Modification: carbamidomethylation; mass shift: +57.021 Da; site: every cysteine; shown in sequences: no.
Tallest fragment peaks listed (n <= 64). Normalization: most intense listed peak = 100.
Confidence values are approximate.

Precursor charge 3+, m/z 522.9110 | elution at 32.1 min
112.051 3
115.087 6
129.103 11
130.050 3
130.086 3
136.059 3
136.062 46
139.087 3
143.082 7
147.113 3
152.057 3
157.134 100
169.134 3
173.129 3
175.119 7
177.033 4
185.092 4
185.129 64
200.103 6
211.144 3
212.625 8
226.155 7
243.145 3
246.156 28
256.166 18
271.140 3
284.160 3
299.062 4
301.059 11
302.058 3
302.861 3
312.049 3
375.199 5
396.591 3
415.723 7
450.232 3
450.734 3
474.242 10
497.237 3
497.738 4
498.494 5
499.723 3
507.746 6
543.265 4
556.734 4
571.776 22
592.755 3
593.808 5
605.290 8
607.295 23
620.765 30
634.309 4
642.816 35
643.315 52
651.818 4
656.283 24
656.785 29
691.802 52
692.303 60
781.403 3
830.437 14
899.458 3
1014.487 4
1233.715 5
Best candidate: ALAAGADS(ph)PKTEEAR
Chance of being right: 99%
Calculated mass: 1565.7087 Da | Explained intensity: 78% | Bond coverage: 9 of 14 | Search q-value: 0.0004 | Source protein: TBC1 domain family member 10B (TBC1D10B, Q4KMP7) | Residues: 125-139 | Protein's organism: Homo sapiens | Precursor neutral mass: 1565.711 Da | Stretches of unproven order: A1-L2, G5-A6, D7-S8, P9-K10, T11-E12
Fragment matches:
115.087 internal-AA-CO
143.082 internal-AA
157.134 a2
175.119 y1
185.129 b2
200.103 internal-AAG
226.155 internal-PK
246.156 y2
256.166 b3
271.140 internal-AAGA
375.199 y3
415.723 y7++
450.232 y8-H3PO4++
450.734 y8-H3PO4++ 13C
507.746 y9-H3PO4++
543.265 y10-H3PO4++
556.734 y9++
571.776 y11-H3PO4++
605.290 y5
607.295 y12-H3PO4++
620.765 y11++
642.816 y13-H3PO4++
643.315 y13-H3PO4++ 13C
656.283 y12++
656.785 y12++ 13C
691.802 y13++
692.303 y13++ 13C
830.437 y7
899.458 y8-H3PO4
1014.487 y9-H3PO4

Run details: The sample analysed here came from Homo sapiens. The digestion used trypsin. Setup: Q Exactive HF, HCD.